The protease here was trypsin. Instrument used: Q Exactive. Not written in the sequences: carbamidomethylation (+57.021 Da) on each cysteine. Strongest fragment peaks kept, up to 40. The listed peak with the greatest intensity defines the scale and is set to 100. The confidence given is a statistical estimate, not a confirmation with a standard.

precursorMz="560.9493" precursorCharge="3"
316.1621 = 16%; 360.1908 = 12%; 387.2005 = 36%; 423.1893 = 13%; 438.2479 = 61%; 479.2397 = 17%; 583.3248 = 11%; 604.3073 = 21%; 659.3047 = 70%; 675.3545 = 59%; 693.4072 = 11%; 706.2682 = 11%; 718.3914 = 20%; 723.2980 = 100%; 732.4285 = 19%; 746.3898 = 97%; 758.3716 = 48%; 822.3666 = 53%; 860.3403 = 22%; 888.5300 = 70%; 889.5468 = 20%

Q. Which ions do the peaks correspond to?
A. 423.19 is y3 +EM[Oxidation]K, 723.30 is y6 +GQD, 822.37 is y7 +V, 360.19 is b3 +PVY, 604.31 is b5 +PF, 675.35 is b6 +A, 746.39 is b7 +A, 706.27 is y6-NH3, 758.37 is y7-CH4SO, 718.39 is a7, 387.20 is internal PFAA

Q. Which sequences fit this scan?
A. PVYPFAAIVGQDEM[Oxidation]K
Conf.: 0.99

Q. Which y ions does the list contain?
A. y3, y6 and y7.

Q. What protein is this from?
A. Magnesium-chelatase subunit ChlI-1, chloroplastic (CHLI1, P16127), residues 86 to 100; number of other genes with the same peptide: 5.